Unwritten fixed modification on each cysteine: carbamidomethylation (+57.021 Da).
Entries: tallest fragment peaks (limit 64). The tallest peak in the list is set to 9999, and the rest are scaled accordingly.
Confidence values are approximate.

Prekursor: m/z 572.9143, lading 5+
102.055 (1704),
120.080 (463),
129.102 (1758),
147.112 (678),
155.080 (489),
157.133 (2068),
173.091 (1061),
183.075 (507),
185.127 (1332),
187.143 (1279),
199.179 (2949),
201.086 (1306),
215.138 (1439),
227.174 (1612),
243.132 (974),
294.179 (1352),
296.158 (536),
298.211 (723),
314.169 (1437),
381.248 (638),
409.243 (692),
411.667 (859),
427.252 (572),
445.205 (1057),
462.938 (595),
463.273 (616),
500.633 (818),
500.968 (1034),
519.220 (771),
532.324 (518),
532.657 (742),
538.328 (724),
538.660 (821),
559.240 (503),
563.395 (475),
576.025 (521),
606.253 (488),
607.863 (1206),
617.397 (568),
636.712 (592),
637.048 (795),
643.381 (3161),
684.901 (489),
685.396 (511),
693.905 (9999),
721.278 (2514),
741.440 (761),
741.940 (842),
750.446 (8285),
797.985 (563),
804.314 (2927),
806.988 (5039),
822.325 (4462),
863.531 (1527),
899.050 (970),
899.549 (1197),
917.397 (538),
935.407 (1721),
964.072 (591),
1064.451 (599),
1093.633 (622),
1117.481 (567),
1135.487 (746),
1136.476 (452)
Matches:
* KTCESDTLEALLLTASERPKPLLFK (0.99)
Mods: only the fixed ones | Formula: C127H214N32O40S | Theoretical neutral mass: 2859.5416 Da | Precursor error: -2.3 ppm | Explained intensity: 92% | Protein match: UDP-glucose:glycoprotein glucosyltransferase 1 (UGGT1, Q9NYU2) | Organism: Homo sapiens | Measured neutral mass: 2859.535 Da
Peaks accounted for: imm E at 102.055 | imm F at 120.080 | y1-18 at 129.102 | y1 at 147.112 | internal TA-18 at 155.080 | internal AL-28 at 157.133 | internal TA at 173.091 | internal EA-18 at 183.075 | internal AL at 185.127 | internal TL-28 at 187.143 | internal LL-28 at 199.179 | internal EA at 201.086 | internal TL at 215.138 | internal LL at 227.174 | internal LE at 243.132 | y2 at 294.179 | internal LEA-18 at 296.158 | internal ALL at 298.211 | internal LEA at 314.169 | b7(2+) at 411.667 | internal LEAL at 427.252 | y12(3+) at 462.938 | y12(3+) isotope at 463.273 | y13(3+) at 500.633 | y13(3+) isotope at 500.968 | b4 at 519.220 | y14(3+) at 538.328 | y14(3+) isotope at 538.660 | b10-18(2+) at 559.240 | y15(3+) at 576.025 | b5 at 606.253 | y10(2+) at 607.863 | y5 at 617.397 | y11(2+) at 643.381 | y12-18(2+) at 684.901 | y12-17(2+) at 685.396 | y12(2+) at 693.905 | b6 at 721.278 | y13-18(2+) at 741.440 | y13-17(2+) at 741.940 | y13(2+) at 750.446 | y14-18(2+) at 797.985 | b7-18 at 804.314 | y14(2+) at 806.988 | b7 at 822.325 | y15(2+) at 863.531 | y16(2+) at 899.050 | y16(2+) isotope at 899.549 | b8-18 at 917.397 | b8 at 935.407 | b9 at 1064.451 | b10-18 at 1117.481 | b10 at 1135.487

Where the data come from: Taxonomy: Homo sapiens. Conditions of this sample: extract: whole proteome; method: triplex SILAC (light/medium/heavy), basic reversed-phase fractionation, Q Exactive; silac mix: light lenalidomide 1 uM, medium lenalidomide 10 uM, heavy DMSO; fraction: 23. Proteolytic enzyme: trypsin. Fragmentation used: HCD.